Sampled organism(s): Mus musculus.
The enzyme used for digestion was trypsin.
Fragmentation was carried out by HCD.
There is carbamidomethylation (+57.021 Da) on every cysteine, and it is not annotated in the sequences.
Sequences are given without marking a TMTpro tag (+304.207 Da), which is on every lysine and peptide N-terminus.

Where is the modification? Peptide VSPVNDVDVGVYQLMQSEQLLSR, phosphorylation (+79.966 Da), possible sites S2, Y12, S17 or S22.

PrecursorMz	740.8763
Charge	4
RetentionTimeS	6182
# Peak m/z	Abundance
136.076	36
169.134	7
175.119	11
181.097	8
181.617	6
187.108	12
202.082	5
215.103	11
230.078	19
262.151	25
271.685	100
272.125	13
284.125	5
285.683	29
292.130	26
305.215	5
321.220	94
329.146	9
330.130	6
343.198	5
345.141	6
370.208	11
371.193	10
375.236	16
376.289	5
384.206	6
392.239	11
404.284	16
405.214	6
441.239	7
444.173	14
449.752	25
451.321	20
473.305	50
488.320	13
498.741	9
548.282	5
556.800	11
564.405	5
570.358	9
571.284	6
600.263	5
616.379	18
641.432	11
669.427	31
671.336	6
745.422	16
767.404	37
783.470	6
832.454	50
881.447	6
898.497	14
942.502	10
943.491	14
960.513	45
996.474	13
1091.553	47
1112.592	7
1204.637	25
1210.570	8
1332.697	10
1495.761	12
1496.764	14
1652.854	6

The ion evidence from b4 at 767.404, b6 at 996.474 and y12 at 1495.761 matches a modified S2 and not a modification on Y12. For y7 at 832.454, y8 at 960.513 and y9 at 1091.553, S2 gives a match and placement on S17 gives none. The assignment to S2 agrees with y7 at 832.454, y8 at 960.513 and y9 at 1091.553, while the assignment to S22 does not. VS[Phospho]PVNDVDVGVYQLMQSEQLLSR, with S2 as the site.

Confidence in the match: 0.99
Peak assignments: y1 (175.119), y2 (262.151), y3 (375.236), y4 (488.320), y5 (616.379), y6 (745.422), y7 (832.454), y8 (960.513), y9 (1091.553), y10 (1204.637), y11 (1332.697), y12 (1495.761), b1 (404.284), b2 (571.284), b4 (767.404), b5 (881.447), b6 (996.474), b8 (1210.570), y8-H2O (942.502), y8-NH3 (943.491), b2-H3PO4 (473.305), b3-H3PO4 (570.358), b4-H3PO4 (669.427), b5-H3PO4 (783.470), b6-H3PO4 (898.497), b8-H3PO4 (1112.592), a1 (376.289), internal DV-CO (187.108), internal ND-CO (202.082), internal DV (215.103), internal ND (230.078), internal DVG (272.125), internal YQ (292.130), internal VND (329.146), internal DVD (330.130), internal QSE (345.141), internal EQL (371.193), internal YQL (405.214), internal NDVD (444.173), immonium Y (136.076), cleaved tag (305.215), y12+i (1496.764)